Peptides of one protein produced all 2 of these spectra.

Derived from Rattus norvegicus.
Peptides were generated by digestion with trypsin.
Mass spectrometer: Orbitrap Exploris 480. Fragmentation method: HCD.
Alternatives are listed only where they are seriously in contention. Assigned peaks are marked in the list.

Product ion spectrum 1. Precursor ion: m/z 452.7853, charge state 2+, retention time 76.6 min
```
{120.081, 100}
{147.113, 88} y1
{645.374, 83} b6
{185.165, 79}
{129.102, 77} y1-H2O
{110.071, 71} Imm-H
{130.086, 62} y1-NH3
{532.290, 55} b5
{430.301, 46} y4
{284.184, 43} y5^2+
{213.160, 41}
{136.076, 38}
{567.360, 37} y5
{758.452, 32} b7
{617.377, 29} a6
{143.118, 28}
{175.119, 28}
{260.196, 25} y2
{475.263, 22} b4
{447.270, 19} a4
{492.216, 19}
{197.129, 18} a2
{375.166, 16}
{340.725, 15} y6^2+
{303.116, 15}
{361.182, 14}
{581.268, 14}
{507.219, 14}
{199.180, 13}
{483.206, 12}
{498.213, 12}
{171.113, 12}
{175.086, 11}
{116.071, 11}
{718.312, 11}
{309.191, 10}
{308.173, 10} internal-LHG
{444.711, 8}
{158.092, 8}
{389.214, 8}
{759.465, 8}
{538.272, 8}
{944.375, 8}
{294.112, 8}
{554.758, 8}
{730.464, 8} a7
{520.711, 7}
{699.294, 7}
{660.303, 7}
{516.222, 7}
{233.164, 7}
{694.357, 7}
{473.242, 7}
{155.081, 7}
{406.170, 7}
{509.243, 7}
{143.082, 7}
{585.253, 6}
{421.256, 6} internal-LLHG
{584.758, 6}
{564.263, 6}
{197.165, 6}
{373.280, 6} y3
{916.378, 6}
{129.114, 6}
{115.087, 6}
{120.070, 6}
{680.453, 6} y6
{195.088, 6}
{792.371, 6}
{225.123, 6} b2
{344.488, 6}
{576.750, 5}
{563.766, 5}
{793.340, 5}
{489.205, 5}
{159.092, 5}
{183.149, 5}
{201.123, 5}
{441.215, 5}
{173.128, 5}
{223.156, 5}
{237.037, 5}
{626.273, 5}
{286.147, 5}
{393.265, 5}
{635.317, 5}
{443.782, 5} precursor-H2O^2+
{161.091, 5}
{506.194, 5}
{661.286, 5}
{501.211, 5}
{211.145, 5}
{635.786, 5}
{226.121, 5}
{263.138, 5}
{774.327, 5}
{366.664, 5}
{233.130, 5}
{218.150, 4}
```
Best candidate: (-17.03)-QLLHGILK
Confidence: very high

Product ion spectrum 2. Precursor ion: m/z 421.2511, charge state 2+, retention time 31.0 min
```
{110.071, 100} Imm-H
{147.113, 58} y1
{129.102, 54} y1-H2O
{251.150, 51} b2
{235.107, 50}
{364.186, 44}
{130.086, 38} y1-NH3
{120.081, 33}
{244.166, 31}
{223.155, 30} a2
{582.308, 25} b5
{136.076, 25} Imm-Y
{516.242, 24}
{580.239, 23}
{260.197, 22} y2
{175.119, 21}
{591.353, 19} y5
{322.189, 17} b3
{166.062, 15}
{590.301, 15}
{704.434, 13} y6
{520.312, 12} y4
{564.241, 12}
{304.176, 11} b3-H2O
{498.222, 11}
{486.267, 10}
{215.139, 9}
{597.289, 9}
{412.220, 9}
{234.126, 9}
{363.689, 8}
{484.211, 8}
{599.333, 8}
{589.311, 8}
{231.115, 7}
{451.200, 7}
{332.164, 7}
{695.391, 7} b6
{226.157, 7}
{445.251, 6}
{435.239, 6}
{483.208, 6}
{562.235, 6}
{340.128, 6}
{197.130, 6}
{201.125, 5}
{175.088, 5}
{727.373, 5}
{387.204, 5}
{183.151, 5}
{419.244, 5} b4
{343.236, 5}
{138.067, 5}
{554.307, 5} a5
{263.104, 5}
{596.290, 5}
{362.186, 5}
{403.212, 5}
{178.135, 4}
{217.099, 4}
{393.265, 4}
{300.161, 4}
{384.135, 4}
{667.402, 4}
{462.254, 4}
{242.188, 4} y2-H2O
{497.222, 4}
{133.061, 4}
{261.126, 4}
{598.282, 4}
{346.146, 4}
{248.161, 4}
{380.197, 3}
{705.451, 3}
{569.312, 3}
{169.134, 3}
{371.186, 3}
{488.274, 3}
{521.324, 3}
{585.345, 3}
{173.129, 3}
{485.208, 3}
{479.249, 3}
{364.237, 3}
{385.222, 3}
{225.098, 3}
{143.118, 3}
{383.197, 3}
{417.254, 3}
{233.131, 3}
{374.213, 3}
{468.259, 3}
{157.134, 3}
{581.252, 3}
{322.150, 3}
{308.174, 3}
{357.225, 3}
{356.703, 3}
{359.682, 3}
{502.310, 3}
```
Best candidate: HLAPYLK
Confidence: very high

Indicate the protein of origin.
E3 ubiquitin-protein ligase listerin (Ltn1, F1M9Q3).